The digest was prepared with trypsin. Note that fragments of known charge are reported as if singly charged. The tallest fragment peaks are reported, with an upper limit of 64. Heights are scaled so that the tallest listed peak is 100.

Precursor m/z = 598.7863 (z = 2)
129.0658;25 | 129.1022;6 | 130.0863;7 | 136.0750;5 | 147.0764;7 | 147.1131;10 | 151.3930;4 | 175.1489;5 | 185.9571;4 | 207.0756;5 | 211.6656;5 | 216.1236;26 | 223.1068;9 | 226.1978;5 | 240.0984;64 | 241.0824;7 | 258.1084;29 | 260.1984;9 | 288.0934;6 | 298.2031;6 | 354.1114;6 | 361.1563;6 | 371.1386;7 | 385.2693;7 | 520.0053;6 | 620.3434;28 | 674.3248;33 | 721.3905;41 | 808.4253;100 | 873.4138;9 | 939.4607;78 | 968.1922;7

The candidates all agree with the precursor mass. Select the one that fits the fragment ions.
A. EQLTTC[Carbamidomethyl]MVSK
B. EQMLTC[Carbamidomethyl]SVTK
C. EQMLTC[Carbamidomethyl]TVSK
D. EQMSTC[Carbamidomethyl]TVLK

Candidate D: EQMSTC[Carbamidomethyl]TVLK. Matching the b and y ions to the spectrum gives 3 for A, 4 for B, 4 for C and 7 for D.

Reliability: 0.99
Ions assigned: y1-H2O = 129.1022 | y1-NH3 = 130.0863 | y1 = 147.1131 | b2-H2O = 240.0984 | b2-NH3 = 241.0824 | b2 = 258.1084 | y2 = 260.1984 | a3 = 361.1563 | b3-H2O = 371.1386 | y5 = 620.3434 | y6 = 721.3905 | y7 = 808.4253 | y8 = 939.4607